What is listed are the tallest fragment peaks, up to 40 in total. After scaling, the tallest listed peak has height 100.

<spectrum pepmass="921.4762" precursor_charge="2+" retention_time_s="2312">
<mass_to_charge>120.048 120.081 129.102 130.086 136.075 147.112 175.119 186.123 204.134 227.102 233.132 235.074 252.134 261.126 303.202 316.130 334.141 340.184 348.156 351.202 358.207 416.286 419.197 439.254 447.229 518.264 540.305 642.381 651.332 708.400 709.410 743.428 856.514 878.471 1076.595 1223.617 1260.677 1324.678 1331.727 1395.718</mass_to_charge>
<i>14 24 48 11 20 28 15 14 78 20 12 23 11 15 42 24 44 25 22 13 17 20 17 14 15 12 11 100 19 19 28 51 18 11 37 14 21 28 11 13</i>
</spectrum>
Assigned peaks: 147.112 [y1+ +K], 204.134 [y2+ +G], 303.202 [y3+ +V], 416.286 [y4+ +L], 642.381 [y6+ +PE], 743.428 [y7+ +T], 856.514 [y8+ +I], 1076.595 [y10+ +GY], 1324.678 [y12+ +TM(ox)], 1395.718 [y13+ +A], 334.141 [b3+ +VSM(ox)], 447.229 [b4+ +L], 518.264 [b5+ +A], 129.102 [y1-H2O+], 130.086 [y1-NH3+], 186.123 [y2-H2O+], 1260.677 [y12-CH4SO+], 316.130 [b3-H2O+], 227.102 [internal PE], 233.132 [internal M(ox)L-CO], 235.074 [internal SM(ox)], 261.126 [internal M(ox)L], 340.184 [internal PEL], 348.156 [internal SM(ox)L], 419.197 [internal SM(ox)LA], 439.254 [internal PELV], 136.075 [immonium Y]
Top candidate: VSM(ox)LATM(ox)GYITPELVGK
P(correct): 0.99
Formula: C81H136N18O26S2
Error: +3.5 ppm
Intensity explained: 79%
Bonds covered: 11 of 16
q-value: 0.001
Residues whose order the peaks leave open: V1-M3, T6-M7, G8-Y9, P12-E13

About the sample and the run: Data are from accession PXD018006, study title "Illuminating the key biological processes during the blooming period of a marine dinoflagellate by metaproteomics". Sample organism: Prorocentrum donghaiense. Sample details: material: cells (field phytoplankton); setting: coastal sea, dinoflagellate bloom area; extract: tryptic peptides, high-pH reversed-phase fraction. The peptides come from proteins digested with trypsin. Fragment spectra were generated by HCD and measured on Q Exactive HF.